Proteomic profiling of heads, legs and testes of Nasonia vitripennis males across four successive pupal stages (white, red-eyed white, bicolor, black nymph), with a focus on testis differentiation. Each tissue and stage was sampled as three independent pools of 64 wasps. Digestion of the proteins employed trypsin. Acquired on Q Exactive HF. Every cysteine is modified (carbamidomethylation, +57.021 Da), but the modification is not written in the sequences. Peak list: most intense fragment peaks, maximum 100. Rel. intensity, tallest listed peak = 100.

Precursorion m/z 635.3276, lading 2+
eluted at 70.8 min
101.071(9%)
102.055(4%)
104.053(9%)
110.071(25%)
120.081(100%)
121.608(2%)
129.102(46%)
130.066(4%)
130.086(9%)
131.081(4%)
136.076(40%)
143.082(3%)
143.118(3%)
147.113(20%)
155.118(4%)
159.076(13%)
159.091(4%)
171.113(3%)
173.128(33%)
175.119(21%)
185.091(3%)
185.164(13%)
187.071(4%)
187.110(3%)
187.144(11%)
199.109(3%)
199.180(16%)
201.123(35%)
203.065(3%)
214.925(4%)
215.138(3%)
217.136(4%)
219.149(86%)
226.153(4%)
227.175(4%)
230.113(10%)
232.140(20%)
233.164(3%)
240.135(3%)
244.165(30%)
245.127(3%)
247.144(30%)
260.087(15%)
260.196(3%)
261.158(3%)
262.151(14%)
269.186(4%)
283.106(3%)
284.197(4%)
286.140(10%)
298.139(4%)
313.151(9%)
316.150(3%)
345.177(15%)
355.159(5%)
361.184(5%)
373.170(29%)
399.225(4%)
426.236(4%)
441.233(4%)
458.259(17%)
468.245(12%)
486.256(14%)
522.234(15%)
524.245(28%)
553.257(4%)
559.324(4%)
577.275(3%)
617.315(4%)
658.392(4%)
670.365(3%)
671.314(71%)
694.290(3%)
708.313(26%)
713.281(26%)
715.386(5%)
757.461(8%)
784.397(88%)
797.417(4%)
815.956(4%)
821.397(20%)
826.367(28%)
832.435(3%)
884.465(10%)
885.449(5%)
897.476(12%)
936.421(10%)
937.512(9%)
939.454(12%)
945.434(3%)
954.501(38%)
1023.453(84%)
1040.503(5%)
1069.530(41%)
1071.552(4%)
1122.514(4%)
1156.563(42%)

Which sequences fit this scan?
ISDGLLFYEGR (firm, 99%)

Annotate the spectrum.
175.119: y1, 232.140: y2, 361.184: y3, 524.245: y4, 671.314: y5, 784.397: y6, 897.476: y7, 954.501: y8, 1069.530: y9, 1156.563: y10, 201.123: b2, 316.150: b3, 373.170: b4, 486.256: b5, 298.139: b3-H2O, 355.159: b4-H2O, 468.245: b5-H2O, 173.128: a2, 345.177: a4, 458.259: a5, 143.118: int GL-CO, 159.076: int EG-CO, 171.113: int GL, 187.071: int EG, 199.180: int LL-CO, 203.065: int SD, 227.175: int LL, 233.164: int LF-CO, 260.087: int SDG, 261.158: int LF, 284.197: int GLL, 286.140: int DGL, 399.225: int DGLL, 102.055: imm E, 120.081: imm F, 136.076: imm Y

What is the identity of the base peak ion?
m/z 120.081 corresponds to imm F, i.e. the immonium ion of phenylalanine.